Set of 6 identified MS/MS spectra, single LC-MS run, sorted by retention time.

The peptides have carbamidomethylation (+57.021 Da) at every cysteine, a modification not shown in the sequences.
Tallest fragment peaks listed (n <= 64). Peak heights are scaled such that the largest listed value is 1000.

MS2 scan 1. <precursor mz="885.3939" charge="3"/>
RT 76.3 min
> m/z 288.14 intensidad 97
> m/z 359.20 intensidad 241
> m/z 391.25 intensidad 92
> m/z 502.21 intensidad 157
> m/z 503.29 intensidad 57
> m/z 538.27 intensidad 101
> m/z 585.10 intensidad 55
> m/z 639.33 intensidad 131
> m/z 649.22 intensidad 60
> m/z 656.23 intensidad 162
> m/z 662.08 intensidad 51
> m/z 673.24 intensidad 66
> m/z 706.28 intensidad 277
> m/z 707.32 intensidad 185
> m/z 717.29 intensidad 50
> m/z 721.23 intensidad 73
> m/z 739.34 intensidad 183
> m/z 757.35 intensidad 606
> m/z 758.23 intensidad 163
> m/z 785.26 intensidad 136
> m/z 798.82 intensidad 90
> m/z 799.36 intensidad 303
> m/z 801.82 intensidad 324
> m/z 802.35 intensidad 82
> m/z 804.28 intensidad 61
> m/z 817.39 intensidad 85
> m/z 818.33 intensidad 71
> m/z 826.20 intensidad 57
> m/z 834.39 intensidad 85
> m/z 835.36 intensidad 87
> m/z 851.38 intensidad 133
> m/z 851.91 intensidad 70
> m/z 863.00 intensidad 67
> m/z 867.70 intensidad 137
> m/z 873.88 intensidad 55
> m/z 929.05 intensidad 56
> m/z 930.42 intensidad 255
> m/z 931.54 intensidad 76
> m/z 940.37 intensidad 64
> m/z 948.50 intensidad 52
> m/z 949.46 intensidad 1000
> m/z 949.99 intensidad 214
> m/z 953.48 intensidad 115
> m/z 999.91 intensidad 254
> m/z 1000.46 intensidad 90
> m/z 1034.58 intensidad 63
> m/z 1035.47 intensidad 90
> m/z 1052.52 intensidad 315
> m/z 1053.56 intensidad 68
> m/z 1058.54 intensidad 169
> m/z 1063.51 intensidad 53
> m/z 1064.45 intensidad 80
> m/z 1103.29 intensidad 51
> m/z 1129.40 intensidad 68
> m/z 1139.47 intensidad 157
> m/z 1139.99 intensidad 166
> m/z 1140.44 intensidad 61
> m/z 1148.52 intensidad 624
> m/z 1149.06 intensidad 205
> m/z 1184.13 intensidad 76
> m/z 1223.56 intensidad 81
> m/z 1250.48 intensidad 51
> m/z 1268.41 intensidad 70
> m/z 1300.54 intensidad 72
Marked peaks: 288.14 = b3, 359.20 = b4, 391.25 = y3, 538.27 = y4, 639.33 = y5, 656.23 = b7, 739.34 = b8-H2O, 757.35 = b8, 758.23 = b8 isotope, 798.82 = b17 2+, 799.36 = y6, 801.82 = y14 2+, 851.38 = y15 2+, 863.00 = b18 2+, 930.42 = y7, 931.54 = y7 isotope, 949.46 = y17 2+, 953.48 = b10, 999.91 = y18 2+ or b20-H2O 2+, 1034.58 = b11-H2O, 1035.47 = y19 2+, 1052.52 = b11, 1053.56 = b11 isotope, 1058.54 = y8, 1129.40 = y9, 1139.47 = b12 or y21-H2O 2+, 1148.52 = y21 2+, 1184.13 = y22 2+, 1300.54 = y11
Proposed peptides: {"SEAAPEATPVVSSQGNAQMCTFESR": "99%"}
Species: Prymnesium parvum

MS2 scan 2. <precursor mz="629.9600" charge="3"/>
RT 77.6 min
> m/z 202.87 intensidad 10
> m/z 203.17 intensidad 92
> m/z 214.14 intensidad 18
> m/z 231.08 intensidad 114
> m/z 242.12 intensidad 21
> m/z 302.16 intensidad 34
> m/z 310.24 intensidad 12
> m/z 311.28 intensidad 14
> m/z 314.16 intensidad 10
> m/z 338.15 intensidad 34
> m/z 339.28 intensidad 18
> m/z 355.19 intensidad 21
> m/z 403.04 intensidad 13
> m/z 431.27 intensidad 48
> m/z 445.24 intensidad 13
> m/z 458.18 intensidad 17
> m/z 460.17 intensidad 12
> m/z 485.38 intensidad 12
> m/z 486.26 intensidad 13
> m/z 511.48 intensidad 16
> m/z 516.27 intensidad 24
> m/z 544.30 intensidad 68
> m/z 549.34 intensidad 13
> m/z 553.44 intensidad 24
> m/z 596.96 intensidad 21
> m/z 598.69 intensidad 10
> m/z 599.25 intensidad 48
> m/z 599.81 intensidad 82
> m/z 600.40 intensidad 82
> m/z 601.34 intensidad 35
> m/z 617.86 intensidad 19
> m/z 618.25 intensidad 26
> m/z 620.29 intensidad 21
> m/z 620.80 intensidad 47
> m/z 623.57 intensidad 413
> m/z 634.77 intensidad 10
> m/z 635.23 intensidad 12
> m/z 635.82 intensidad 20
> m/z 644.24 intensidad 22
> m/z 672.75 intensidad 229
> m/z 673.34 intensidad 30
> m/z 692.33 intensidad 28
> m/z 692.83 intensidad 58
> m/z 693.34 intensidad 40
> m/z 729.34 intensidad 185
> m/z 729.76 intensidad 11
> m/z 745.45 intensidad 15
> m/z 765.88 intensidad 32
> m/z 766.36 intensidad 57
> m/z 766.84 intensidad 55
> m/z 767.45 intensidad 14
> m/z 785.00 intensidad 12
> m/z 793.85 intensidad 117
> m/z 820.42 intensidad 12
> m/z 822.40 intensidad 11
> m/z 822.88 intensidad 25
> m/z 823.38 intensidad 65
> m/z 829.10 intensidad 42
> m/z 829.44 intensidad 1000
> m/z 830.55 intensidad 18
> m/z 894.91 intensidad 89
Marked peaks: 203.17 = a2, 231.08 = b2, 302.16 = b3, 431.27 = b4, 516.27 = a5, 544.30 = b5, 644.24 = y11 2+, 672.75 = y12 2+, 729.34 = y13 2+, 793.85 = y14 2+, 829.44 = y15 2+, 894.91 = y16 2+
Proposed peptides: {"VMAEIGCNHMGDLEIAK": "99%"}
Species: Prymnesium parvum

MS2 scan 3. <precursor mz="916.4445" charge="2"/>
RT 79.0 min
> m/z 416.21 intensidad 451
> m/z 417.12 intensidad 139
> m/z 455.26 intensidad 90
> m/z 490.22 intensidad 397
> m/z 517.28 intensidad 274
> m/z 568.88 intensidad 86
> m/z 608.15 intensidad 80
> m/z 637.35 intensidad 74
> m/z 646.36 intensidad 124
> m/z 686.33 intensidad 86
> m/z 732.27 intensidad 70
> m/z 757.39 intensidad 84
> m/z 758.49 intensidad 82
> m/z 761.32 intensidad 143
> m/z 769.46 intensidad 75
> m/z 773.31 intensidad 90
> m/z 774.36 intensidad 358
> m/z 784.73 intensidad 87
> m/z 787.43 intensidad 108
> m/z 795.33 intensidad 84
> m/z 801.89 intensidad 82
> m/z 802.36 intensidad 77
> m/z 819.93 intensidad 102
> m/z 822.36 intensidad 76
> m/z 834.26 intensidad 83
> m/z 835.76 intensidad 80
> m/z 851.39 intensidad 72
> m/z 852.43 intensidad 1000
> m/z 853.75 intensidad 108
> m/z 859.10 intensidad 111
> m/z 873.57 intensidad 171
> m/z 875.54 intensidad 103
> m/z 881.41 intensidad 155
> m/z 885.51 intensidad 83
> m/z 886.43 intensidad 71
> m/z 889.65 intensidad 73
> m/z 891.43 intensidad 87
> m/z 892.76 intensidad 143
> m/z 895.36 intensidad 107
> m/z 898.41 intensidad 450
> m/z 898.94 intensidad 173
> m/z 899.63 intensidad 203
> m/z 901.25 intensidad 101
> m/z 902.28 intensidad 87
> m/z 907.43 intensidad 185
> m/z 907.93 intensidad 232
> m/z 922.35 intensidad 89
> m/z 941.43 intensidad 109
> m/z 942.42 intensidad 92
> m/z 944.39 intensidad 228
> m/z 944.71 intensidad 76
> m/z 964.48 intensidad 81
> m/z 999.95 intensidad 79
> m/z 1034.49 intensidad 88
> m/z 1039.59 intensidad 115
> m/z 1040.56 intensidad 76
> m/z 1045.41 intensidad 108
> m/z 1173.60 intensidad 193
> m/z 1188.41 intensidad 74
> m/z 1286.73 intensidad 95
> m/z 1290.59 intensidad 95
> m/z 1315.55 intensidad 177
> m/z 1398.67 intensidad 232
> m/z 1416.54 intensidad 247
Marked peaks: 416.21 = y4, 517.28 = y5, 646.36 = y6, 769.46 = b7-H2O, 774.36 = y7, 787.43 = b7, 822.36 = y15 2+, 873.57 = y8, 907.43 = precursor-H2O 2+, 941.43 = b9-H2O, 944.39 = y9, 1045.41 = y10, 1173.60 = y11, 1286.73 = y12, 1315.55 = b12, 1398.67 = b13-H2O or y13-NH3, 1416.54 = b13
Proposed peptides: {"TSIDELQTAVQETPGDK": "99%"}
Species: Prymnesium parvum

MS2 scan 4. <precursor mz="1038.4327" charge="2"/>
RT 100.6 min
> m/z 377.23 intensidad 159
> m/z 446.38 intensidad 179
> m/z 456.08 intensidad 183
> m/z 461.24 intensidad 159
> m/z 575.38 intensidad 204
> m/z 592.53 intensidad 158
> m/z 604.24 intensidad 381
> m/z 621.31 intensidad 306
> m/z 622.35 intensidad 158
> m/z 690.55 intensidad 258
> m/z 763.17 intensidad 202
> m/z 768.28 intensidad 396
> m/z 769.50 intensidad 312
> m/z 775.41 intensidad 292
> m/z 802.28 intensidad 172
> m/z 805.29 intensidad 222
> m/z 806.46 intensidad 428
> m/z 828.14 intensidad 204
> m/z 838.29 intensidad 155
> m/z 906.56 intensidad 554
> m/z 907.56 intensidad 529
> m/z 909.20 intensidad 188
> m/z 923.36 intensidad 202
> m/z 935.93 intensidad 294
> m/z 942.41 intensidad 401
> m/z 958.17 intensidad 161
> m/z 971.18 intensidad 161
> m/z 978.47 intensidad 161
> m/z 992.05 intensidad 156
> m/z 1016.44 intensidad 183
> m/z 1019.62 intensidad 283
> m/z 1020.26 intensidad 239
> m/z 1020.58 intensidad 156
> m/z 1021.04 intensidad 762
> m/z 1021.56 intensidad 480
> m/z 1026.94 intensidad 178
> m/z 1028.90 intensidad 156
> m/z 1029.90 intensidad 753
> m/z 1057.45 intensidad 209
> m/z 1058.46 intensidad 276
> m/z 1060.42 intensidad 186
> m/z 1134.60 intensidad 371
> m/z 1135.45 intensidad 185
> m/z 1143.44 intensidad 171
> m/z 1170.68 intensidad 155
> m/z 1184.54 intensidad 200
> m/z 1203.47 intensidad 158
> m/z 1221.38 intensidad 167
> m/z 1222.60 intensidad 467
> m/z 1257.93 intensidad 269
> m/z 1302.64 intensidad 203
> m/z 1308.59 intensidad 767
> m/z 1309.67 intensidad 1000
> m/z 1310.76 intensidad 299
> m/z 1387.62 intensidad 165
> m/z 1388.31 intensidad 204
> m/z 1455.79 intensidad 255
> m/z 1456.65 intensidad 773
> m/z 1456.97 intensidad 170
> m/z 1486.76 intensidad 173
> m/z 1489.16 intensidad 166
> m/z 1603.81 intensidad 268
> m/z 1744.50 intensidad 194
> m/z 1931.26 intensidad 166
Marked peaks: 446.38 = y4, 456.08 = b5-H2O, 575.38 = y5, 621.31 = b6, 622.35 = b6 isotope, 690.55 = y6, 768.28 = b7, 802.28 = y14 2+, 906.56 = y8, 942.41 = b9, 1019.62 = y9, 1029.90 = precursor-H2O 2+, 1057.45 = b10, 1134.60 = y10, 1135.45 = y10 isotope, 1170.68 = b11, 1308.59 = y12, 1455.79 = y13
Proposed peptides: {"GGDEDFFSSDLTDDELSAR": "99%"}
Species: Prymnesium parvum

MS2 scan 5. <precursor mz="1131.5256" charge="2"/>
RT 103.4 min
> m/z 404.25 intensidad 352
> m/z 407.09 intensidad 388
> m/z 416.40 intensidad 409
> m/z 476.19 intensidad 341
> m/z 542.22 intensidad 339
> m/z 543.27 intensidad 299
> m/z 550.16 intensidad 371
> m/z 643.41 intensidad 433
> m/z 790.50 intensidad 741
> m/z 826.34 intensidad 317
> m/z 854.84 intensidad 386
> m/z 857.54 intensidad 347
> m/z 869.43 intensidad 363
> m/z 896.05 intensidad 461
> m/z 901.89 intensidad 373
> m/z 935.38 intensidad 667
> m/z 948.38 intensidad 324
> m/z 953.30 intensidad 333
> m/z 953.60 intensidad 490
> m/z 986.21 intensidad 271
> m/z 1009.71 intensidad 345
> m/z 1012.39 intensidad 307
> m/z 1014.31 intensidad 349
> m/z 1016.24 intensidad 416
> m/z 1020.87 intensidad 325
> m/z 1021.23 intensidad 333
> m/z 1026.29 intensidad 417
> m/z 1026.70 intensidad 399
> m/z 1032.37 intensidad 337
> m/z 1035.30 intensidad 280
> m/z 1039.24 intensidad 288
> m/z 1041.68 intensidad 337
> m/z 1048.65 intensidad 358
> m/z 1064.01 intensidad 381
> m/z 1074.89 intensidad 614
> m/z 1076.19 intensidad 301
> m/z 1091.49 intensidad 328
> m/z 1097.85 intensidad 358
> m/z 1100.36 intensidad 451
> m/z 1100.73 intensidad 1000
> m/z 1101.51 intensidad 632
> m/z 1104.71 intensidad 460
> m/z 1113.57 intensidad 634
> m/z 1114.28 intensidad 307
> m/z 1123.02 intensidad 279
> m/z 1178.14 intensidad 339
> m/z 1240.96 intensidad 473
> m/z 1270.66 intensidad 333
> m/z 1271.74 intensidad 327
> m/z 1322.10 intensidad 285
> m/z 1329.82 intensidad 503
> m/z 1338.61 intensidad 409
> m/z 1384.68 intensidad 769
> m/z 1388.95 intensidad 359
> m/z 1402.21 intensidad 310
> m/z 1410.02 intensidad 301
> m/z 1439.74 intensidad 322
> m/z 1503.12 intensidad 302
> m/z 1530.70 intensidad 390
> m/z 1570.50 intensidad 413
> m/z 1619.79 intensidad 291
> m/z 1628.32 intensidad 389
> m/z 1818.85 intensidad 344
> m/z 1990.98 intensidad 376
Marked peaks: 416.40 = y4, 643.41 = y6, 790.50 = y7, 953.60 = y8, 1074.89 = y19 2+, 1100.73 = y9, 1270.66 = y11, 1271.74 = y11 isotope, 1384.68 = y12, 1619.79 = b14
Proposed peptides: {"NVSSM[+15.9949]LDDNGLFYM[+15.9949]QVAGLR": "90%"}
Species: Prymnesium parvum

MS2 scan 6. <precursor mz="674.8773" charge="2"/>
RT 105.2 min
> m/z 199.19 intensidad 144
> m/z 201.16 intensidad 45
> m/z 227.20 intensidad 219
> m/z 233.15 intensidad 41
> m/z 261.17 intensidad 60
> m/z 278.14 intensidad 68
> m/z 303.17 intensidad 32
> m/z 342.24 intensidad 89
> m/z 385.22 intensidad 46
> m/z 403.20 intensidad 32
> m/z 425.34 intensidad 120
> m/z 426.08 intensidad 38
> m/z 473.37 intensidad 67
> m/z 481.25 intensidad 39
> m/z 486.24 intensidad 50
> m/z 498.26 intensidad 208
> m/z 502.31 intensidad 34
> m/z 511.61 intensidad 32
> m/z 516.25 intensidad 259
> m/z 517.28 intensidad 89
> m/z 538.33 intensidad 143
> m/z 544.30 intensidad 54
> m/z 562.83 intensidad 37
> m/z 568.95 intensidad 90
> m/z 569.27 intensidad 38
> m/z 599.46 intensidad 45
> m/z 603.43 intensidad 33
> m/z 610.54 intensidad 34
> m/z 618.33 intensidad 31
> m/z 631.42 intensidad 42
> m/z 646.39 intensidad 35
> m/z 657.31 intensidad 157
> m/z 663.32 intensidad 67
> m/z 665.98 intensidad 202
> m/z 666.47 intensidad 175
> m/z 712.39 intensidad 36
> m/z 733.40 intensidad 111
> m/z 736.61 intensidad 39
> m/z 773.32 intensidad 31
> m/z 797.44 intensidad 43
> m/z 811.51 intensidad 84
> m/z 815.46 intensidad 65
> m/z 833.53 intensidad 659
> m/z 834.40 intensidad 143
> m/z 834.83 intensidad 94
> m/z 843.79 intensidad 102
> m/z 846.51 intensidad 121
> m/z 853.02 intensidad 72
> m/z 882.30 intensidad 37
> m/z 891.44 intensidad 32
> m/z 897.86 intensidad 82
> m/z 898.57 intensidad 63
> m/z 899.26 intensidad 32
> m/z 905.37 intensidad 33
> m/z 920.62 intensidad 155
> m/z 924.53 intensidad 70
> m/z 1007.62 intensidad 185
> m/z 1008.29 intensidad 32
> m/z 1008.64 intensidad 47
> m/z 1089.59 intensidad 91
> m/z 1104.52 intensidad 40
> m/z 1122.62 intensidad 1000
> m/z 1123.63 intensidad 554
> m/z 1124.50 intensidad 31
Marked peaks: 199.19 = a2, 227.20 = b2, 261.17 = y2-NH3, 278.14 = y2, 342.24 = b3, 425.34 = y3, 498.26 = b5-H2O, 516.25 = b5, 517.28 = b5 isotope, 538.33 = y4, 618.33 = y11 2+, 665.98 = precursor-H2O 2+, 712.39 = b7, 736.61 = y6, 811.51 = b8, 833.53 = y7, 834.40 = y7 isotope, 920.62 = y8, 924.53 = b9, 1007.62 = y9, 1104.52 = y10-H2O, 1122.62 = y10, 1123.63 = y10 isotope
Proposed peptides: {"LIDSSPVVLFMK": "99%"}
Species: Prymnesium parvum

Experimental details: Sampled organism(s): Prymnesium parvum. Conditions of this sample: strain: 12B1; material: lyophilized cell pellet; extract: tryptic peptides (urea/SDS lysate). The protease used was trypsin. MS/MS on Orbitrap Fusion, fragmentation by CID. Low-resolution MS/MS; allow 0.5 m/z on fragment masses.